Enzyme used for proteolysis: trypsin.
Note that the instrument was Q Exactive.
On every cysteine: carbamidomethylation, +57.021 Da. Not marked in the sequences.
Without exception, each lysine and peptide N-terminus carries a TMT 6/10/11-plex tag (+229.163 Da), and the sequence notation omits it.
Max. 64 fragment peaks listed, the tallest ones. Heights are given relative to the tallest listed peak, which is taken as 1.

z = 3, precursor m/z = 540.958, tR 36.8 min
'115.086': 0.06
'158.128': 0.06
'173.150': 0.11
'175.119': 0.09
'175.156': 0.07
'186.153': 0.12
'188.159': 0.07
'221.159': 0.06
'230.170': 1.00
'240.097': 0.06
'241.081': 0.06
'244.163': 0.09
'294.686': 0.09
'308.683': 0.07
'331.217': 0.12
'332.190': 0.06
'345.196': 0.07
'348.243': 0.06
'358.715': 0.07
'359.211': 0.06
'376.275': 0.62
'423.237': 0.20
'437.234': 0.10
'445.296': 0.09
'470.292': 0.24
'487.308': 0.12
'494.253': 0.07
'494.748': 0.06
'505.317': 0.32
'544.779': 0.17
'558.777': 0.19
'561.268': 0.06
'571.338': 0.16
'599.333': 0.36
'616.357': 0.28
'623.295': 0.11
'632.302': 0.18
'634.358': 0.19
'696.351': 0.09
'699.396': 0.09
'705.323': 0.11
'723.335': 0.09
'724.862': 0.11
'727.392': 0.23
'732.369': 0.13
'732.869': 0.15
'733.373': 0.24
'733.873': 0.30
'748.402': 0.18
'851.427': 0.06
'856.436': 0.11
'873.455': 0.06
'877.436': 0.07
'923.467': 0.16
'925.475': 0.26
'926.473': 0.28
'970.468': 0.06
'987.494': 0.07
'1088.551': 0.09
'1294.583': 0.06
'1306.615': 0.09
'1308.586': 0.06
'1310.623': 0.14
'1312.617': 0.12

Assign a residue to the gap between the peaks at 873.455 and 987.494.
A residue mass of 114.043, that of asparagine (N), matches the observed gap of 114.039.

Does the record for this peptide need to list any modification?
No, none to report.

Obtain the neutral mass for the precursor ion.
That works out to 1619.852 Da: (m/z − 1.00728) × 3.

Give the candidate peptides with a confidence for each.
TREQENEEK 99%

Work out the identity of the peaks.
{"230.170": "tag ion", "244.163": "b2++", "308.683": "b3++", "331.217": "b1", "376.275": "y1", "437.234": "b5++", "470.292": "b2-NH3", "487.308": "y2-H2O", "494.253": "b6++", "494.748": "y6-NH3++", "505.317": "y2", "558.777": "b7++", "599.333": "b3-NH3", "616.357": "b3", "623.295": "b8++", "634.358": "y3", "727.392": "b4-NH3", "748.402": "y4", "856.436": "b5-NH3", "873.455": "b5", "877.436": "y5", "970.468": "b6-NH3", "987.494": "b6"}

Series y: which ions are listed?
y1, y2, y3, y4 and y5.

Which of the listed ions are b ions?
b1, b2, b3, b5, b6, b7 and b8.

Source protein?
Protein phosphatase 1 regulatory subunit 12A (PPP1R12A, O14974), residues 719 to 727.